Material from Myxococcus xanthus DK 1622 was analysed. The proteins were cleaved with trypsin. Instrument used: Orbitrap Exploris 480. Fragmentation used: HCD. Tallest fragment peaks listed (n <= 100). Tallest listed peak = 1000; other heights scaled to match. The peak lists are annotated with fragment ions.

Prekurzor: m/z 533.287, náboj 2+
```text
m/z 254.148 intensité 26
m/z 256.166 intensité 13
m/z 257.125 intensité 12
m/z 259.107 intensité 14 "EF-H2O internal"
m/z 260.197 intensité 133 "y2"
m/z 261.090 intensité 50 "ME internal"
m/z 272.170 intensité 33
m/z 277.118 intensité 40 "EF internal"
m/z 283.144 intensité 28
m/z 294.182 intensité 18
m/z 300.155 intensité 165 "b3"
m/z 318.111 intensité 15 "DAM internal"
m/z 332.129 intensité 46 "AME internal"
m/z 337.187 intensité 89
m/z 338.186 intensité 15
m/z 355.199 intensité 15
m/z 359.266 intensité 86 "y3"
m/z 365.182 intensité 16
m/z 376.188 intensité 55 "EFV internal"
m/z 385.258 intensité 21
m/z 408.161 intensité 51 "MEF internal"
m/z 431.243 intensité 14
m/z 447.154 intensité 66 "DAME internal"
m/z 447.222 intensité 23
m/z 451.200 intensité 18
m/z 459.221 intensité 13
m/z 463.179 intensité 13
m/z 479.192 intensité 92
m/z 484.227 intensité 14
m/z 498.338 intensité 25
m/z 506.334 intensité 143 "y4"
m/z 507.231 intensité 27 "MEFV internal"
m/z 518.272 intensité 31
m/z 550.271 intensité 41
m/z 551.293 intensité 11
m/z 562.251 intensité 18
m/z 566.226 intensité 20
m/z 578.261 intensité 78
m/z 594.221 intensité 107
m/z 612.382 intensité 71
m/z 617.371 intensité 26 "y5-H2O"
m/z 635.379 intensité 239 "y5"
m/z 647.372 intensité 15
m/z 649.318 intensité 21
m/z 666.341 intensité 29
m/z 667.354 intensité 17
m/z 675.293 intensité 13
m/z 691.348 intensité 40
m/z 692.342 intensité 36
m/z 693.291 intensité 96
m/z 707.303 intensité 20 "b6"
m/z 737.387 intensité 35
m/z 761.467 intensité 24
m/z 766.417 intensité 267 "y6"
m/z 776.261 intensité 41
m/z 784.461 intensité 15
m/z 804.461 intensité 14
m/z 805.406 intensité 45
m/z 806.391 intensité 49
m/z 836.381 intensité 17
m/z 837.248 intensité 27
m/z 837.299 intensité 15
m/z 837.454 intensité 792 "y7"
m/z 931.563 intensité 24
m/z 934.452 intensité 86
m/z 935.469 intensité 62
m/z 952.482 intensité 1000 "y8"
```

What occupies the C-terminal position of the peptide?
K (lysine).

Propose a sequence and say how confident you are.
IDAMEFVLK
Probability: 0.99